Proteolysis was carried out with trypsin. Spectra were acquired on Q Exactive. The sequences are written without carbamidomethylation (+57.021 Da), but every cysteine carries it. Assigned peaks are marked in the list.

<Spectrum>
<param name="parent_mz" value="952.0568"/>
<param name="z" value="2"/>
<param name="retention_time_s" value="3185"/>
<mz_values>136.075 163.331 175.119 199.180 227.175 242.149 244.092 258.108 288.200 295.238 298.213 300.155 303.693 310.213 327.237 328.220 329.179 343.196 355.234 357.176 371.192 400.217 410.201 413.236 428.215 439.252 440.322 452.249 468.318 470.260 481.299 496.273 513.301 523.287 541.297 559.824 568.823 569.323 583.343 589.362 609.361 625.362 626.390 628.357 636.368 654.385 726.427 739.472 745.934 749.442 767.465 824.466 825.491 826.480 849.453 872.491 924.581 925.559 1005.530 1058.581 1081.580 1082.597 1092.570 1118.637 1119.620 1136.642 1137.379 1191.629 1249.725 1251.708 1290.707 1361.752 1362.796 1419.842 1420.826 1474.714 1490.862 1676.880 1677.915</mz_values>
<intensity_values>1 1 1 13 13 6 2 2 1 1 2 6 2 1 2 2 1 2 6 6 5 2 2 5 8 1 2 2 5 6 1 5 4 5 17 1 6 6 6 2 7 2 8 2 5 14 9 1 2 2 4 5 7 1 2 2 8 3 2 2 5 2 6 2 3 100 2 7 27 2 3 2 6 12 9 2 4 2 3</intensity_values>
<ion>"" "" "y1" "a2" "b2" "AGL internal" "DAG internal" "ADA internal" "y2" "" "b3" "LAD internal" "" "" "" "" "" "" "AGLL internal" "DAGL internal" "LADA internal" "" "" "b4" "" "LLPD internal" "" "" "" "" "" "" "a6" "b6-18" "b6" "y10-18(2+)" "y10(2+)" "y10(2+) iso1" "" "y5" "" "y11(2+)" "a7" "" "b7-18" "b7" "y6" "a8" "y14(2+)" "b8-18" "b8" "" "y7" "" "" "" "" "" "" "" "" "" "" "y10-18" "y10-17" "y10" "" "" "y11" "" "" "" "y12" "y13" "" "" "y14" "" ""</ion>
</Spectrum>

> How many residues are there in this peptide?
18 amino acid residues.

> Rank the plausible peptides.
LLADAGLLPDVVHTSLLR
Posterior probability: 99%
Lower-ranked matches: -

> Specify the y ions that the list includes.
y1, y2, y5, y6, y7, y10, y11, y12, y13 and y14.

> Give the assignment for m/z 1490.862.
The peak at m/z 1490.862 comes from y14, that is, the last 14 residues (AGLLPDVVHTSLLR), charge 1+.